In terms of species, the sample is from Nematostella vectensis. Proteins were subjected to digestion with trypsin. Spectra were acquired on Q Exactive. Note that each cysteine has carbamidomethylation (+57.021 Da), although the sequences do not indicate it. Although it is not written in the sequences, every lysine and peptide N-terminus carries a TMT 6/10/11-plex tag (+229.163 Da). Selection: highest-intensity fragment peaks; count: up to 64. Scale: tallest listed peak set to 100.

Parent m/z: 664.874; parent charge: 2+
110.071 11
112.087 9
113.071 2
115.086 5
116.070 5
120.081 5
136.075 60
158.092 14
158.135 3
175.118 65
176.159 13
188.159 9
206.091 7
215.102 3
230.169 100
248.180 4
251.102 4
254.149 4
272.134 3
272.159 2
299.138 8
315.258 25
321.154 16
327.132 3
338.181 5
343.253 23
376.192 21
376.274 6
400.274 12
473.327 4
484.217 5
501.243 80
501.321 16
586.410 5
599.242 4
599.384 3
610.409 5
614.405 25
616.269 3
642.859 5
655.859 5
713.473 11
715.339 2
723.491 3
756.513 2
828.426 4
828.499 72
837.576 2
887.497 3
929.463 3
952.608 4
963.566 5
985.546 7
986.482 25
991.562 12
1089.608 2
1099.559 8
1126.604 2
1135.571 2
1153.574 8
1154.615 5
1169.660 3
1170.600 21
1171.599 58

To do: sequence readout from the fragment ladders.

The precursor is at m/z 664.874, its charge is 2+, and its neutral mass is 1327.733 Da.

Reading the y ions from the C-terminus, with water plus a proton (19.018) as the start:
y1 175.118: +156.100 = R
y2 338.181: +163.063 = Y
y3 501.243: +163.062 = Y
y4 616.269: +115.026 = D
y5 715.339: +99.070 = V
y6 828.426: +113.087 = L/I
y7 929.463: +101.037 = T
y8 986.482: +57.019 = G
Step from the final y ion to the whole peptide (MH+): 342.26 = L/I with the terminal +229.16

b series, N-terminal residue first, counted from a proton (1.007):
b1 343.253: +342.246 = L/I with the terminal +229.16
b2 400.274: +57.021 = G
b3 501.321: +101.047 = T
b4 614.405: +113.084 = L/I
b5 713.473: +99.068 = V
b6 828.499: +115.026 = D
b7 991.562: +163.063 = Y
b8 1154.615: +163.053 = Y
Step from the last b ion to MH+ less water: 156.12 = R

The sequence assigned to this spectrum is IGTLVDYYR, and its computed mass is 1327.734 Da. The steps do not tell L from I, so the letters chosen there are not shown by the ladders.

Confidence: very high
Assigned peaks: 175.118 -> y1, 338.181 -> y2, 501.243 -> y3, 616.269 -> y4, 715.339 -> y5, 828.426 -> y6, 929.463 -> y7, 986.482 -> y8, 343.253 -> b1, 400.274 -> b2, 501.321 -> b3, 614.405 -> b4, 713.473 -> b5, 828.499 -> b6, 991.562 -> b7, 1154.615 -> b8, 158.092 -> y1-NH3, 321.154 -> y2-NH3, 484.217 -> y3-NH3, 599.242 -> y4-NH3, 315.258 -> a1, 473.327 -> a3, 586.410 -> a4, 963.566 -> a7, 215.102 -> VD internal, 254.149 -> GTL-H2O internal, 272.159 -> GTL internal, 299.138 -> YY-CO internal, 327.132 -> YY internal, 112.087 -> Imm-R-NH3, 136.075 -> Imm-Y, 230.169 -> tag ion